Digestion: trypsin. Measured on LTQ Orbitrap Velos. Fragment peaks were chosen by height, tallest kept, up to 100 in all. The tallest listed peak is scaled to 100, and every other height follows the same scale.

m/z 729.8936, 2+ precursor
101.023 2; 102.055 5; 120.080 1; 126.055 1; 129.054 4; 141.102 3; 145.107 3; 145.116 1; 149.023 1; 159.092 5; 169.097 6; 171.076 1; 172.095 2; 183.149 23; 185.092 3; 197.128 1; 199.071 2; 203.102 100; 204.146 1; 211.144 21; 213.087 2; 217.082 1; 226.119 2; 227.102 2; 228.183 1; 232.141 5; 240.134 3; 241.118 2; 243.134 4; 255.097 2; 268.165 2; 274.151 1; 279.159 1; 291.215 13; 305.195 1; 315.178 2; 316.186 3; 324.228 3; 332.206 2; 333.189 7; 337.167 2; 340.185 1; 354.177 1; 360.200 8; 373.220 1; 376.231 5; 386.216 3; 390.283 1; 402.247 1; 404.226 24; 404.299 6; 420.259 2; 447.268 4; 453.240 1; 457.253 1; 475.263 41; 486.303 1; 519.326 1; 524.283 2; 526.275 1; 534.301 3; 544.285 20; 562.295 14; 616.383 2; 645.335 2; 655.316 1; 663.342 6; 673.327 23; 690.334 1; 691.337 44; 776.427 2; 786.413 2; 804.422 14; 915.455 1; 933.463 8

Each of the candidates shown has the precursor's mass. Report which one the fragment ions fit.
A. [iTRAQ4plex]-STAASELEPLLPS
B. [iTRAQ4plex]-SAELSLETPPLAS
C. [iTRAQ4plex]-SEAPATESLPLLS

Answer: A

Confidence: 99%
Annotation: 102.055: imm(E) | 183.149: int(PL-CO) | 185.092: y2-H2O | 199.071: int(SE-H2O) | 203.102: y2 | 204.146: a1 | 211.144: int(PL) | 217.082: int(SE) | 227.102: int(EP) | 232.141: b1 | 243.134: int(EL) | 305.195: a2 | 315.178: b2-H2O | 316.186: y3 | 324.228: int(PLL) | 333.189: b2 | 340.185: int(LEP) | 376.231: a3 | 386.216: b3-H2O | 404.226: b3 | 447.268: a4 | 457.253: b4-H2O | 475.263: b4 | 534.301: a5 | 544.285: b5-H2O | 562.295: b5 | 663.342: a6 | 673.327: b6-H2O | 691.337: b6 | 776.427: a7 | 786.413: b7-H2O | 804.422: b7 | 915.455: b8-H2O | 933.463: b8